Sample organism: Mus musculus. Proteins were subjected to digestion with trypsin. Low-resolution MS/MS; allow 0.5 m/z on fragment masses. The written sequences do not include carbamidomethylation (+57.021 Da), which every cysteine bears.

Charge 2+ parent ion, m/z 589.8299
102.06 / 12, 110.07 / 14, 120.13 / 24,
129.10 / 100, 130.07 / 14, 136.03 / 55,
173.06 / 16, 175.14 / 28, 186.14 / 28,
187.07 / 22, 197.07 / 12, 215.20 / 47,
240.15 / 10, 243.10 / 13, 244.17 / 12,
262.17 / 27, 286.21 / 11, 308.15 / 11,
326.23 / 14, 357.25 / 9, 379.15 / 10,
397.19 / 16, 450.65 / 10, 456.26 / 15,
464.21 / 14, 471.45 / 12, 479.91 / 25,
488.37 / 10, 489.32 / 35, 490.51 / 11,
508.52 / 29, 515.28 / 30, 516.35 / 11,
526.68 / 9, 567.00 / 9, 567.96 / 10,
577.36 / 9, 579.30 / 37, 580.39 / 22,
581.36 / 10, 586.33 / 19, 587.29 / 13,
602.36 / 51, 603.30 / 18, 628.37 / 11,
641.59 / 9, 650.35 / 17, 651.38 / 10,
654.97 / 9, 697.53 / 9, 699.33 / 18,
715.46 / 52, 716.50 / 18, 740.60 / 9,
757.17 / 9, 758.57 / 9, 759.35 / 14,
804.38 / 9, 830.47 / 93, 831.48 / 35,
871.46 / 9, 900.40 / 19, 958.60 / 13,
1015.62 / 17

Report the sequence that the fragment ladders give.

The neutral mass of the precursor (m/z 589.8299, 2+) is 1177.645 Da.

y series, read from the C-terminus, beginning at water plus a proton (19.018):
y1 175.14: +156.12 = R
y2 262.17: +87.03 = S
y4 489.32: +227.15 = maybe A + R, or K/Q + V, or L/I + N; order not shown
y5 602.36: +113.04 = L/I
y6 715.46: +113.10 = L/I
y7 830.47: +115.01 = D
y8 958.60: +128.13 = K/Q
y9 1015.62: +57.02 = G
From the final y ion to the whole peptide (MH+): 163.03 = Y

b ladder, read from the N-terminal end, beginning with a proton (1.007):
b? 464.21: +463.20 = residues not identified by this step
b? 577.36: +113.15 = L/I
b? 804.38: +227.02 = maybe A + R, or K/Q + V, or L/I + N; order not shown
From the final b ion to the full peptide (MH+, water subtracted): 356.26 = residues not identified by this step

Between the cleavages of b 804.38 and y 489.32, by the precursor mass: 114.04 = N
Between the cleavages of b 804.38 and y 262.17, by the precursor mass: 113.11 = L/I

The spectrum matches YGKDLLNLSR, whose calculated mass is 1177.646 Da. The steps do not tell L from I or K from Q, so the letters chosen there are not shown by the ladders.

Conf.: 99%
Labelled peaks: 175.14 y1; 262.17 y2; 489.32 y4; 602.36 y5; 715.46 y6; 830.47 y7; 958.60 y8; 479.91 y8²⁺; 1015.62 y9; 508.52 y9²⁺; 464.21 b4; 577.36 b5; 804.38 b7; 357.25 y3-H2O; 490.51 y4+i; 603.30 y5+i; 716.50 y6+i; 831.48 y7+i